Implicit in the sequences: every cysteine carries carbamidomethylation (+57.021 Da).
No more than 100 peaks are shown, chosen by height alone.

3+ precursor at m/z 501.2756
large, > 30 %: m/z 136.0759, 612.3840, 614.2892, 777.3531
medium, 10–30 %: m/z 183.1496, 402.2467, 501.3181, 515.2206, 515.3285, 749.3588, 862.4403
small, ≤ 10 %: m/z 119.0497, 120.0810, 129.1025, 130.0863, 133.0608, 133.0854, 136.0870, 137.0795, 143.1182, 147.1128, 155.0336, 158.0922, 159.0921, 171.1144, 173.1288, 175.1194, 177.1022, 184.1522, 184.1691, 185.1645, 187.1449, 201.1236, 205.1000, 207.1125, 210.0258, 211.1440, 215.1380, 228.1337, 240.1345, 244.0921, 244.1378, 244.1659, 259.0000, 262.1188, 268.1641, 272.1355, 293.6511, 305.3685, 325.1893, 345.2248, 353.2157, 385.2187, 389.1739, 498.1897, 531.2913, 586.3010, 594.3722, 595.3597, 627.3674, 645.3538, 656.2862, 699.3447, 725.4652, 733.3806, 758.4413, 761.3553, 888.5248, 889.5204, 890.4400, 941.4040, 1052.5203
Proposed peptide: RDQDVYLPIGGLR [99%]
Mods: none
Molecular formula: C66H108N20O20
Share of listed intensity explained: 81%
Cleavages seen: 9 of 12
Termini: one end was not made by the enzyme
Order taken from the database: R1-D2, Q3-D4, G11-L12
Peak identities:
  136.0759 imm Y
  137.0795 imm Y 13C
  143.1182 IG-28 internal
  158.0922 y1-17
  171.1144 IG internal
  175.1194 y1
  183.1496 LP-28 internal
  184.1522 LP-28 internal 13C
  211.1440 LP internal
  228.1337 IGG internal
  244.0921 DQ internal
  244.1378 a2
  268.1641 PIG internal
  272.1355 b2
  325.1893 PIGG internal
  345.2248 y3
  385.2187 y4-17
  402.2467 y4
  498.1897 b4-17
  515.2206 b4
  515.3285 y5
  595.3597 y6-17
  612.3840 y6
  614.2892 b5
  725.4652 y7
  749.3588 a6
  777.3531 b6
  862.4403 a7
  888.5248 y8
  890.4400 b7

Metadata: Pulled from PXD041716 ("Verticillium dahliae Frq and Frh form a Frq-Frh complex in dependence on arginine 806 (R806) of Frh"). The sample was sourced from Verticillium dahliae JR2. Mycelia grown 2 days in simulated xylem medium in light; GFP-trap pull-down; chloroform-methanol extraction; trypsin digestion with RapiGest; StageTip cleanup; LC-MS/MS on Q Exactive HF (HCD); MaxQuant/Perseus label-free analysis. Recorded for this sample: strain: JR2; material: mycelium; medium: simulated xylem medium; time: 2 days; extract: GFP pull-down eluate. The proteins underwent trypsin digestion. Which instrument? Q Exactive HF. Fragment m/z values are singly charged equivalents where a charge could be assigned, and as recorded otherwise.